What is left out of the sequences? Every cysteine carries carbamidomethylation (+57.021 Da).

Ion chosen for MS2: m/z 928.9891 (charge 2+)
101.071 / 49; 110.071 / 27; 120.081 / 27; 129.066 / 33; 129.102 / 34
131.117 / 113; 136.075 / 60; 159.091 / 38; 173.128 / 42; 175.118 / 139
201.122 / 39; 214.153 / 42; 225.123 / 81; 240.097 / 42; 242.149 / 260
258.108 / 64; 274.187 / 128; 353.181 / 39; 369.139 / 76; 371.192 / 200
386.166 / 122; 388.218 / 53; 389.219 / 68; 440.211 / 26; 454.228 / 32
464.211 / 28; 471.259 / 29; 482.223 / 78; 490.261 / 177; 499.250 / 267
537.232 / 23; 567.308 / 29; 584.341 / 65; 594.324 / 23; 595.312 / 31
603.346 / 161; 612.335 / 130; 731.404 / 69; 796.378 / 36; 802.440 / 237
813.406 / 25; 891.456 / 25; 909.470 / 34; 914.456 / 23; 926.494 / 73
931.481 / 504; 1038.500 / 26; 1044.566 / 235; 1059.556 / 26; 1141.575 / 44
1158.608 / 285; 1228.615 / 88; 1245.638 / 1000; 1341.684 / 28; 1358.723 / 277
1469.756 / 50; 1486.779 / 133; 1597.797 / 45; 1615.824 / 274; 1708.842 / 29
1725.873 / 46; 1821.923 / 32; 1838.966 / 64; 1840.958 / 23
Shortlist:
  IQEQISNLEAQITDVR (prob. 0.99)
PTMs: none; Molecular formula: C78H133N23O29; Precursor error: -0.2 ppm; Matched intensity: 86%; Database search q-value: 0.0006; Source protein: Keratin, type I cytoskeletal 9 (KRT9, P35527); Residues: 412-427; Taxon: Homo sapiens; Peptide ends: one end was not made by the enzyme
Peak annotations:
  101.071 immonium Q
  173.128 int. IS-CO
  175.118 y1
  201.122 int. IS
  214.153 a2
  225.123 b2-NH3
  240.097 int. QE-H2O
  242.149 b2
  258.108 int. QE
  274.187 y2
  353.181 b3-H2O
  371.192 b3
  386.166 int. QEQ
  471.259 a4
  482.223 b4-NH3
  490.261 y4
  499.250 b4
  584.341 a5
  594.324 b5-H2O
  595.312 b5-NH3
  603.346 y5
  612.335 b5
  731.404 y6
  796.378 b7-NH3
  802.440 y7
  813.406 b7
  909.470 b8-NH3
  914.456 y8-NH3
  926.494 b8
  931.481 y8
  1038.500 b9-NH3
  1044.566 y9
  1141.575 y10-NH3
  1158.608 y10
  1228.615 y11-NH3
  1245.638 y11
  1358.723 y12
  1469.756 y13-NH3
  1486.779 y13
  1615.824 y14
  1725.873 y15-H2O

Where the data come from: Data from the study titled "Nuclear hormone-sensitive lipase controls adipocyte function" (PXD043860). The biological source of the sample is Homo sapiens. Cleavage enzyme: trypsin. The instrument used was Q Exactive. Fragment peaks have been charge-reduced to 1+ wherever their charge could be determined.